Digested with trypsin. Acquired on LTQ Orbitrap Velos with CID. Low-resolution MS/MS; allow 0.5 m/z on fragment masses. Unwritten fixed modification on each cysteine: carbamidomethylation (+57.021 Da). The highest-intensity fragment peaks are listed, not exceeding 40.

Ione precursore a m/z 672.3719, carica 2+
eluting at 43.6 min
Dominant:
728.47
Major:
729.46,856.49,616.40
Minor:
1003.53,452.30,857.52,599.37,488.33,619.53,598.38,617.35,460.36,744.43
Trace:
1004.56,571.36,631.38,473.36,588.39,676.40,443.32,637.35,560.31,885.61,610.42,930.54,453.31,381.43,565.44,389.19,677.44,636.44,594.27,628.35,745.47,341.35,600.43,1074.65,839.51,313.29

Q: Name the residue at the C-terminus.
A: Arginine, R.

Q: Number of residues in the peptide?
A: 13 residues in total.

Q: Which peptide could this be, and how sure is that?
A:
* VGLAFQPASAQVR (confidence 99%)

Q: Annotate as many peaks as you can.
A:
| m/z | ion |
|---|---|
| 728.47 | y7 |
| 729.46 | y7 M+1 |
| 856.49 | y8 |
| 616.40 | b6 |
| 1003.53 | y9 |
| 857.52 | y8 M+1 |
| 599.37 | b6-NH3 |
| 488.33 | b5 |
| 598.38 | b6-H2O |
| 617.35 | b6 M+1 |
| 460.36 | a5 |
| 1004.56 | y9 M+1 |
| 631.38 | y6 |
| 473.36 | y4 |
| 588.39 | a6 |
| 560.31 | y5 |
| 341.35 | b4 |
| 600.43 | b6-NH3 M+1 |
| 1074.65 | y10 |
| 839.51 | y8-NH3 |
| 313.29 | a4 |